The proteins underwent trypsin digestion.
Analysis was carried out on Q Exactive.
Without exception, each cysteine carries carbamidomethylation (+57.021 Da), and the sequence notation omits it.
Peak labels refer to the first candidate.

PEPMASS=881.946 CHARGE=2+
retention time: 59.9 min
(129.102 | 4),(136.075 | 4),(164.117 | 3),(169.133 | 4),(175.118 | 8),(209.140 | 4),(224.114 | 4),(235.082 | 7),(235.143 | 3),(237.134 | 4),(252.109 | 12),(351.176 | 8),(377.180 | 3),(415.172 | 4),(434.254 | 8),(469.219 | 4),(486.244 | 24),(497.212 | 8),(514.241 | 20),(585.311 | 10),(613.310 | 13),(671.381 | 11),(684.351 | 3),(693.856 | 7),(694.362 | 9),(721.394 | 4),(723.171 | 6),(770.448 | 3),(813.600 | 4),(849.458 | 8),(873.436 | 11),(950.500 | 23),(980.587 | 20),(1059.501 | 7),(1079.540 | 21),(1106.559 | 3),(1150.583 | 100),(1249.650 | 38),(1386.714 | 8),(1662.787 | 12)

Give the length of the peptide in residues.
Number of residues: 15.

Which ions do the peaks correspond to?
175.118  y(1)
721.394  y(6)
849.458  y(7)
950.500  y(8)
1079.540  y(9)
1150.583  y(10)
1249.650  y(11)
1386.714  y(12)
693.856  y(12)^2
377.180  b(3)
514.241  b(4)
613.310  b(5)
684.351  b(6)
497.212  b(4)-17
235.143  a(2)
486.244  a(4)
585.311  a(5)
873.436  precursor-17^2
209.140  int(HV-28)
224.114  int(NH-28)
237.134  int(HV)
252.109  int(NH)
351.176  int(NHV)
415.172  int(YNH)
136.075  imm(Y)
694.362  y(12)^2+i

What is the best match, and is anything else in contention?
VYNHVAETQTFNALR
Estimated probability: 0.99
Runners-up: none

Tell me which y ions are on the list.
y1, y6, y7, y8, y9, y10, y11 and y12.

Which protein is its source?
MRPS22 (MEDL_51162, A0A8S3U5S4), residues 169 to 183.

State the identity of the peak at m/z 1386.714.
The peak at m/z 1386.714 is the ion y(12), which here means the last 12 residues (HVAETQTFNALR), charge 1+.

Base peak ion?
m/z 1150.583 is y(10): the last 10 residues (AETQTFNALR), charge 1+.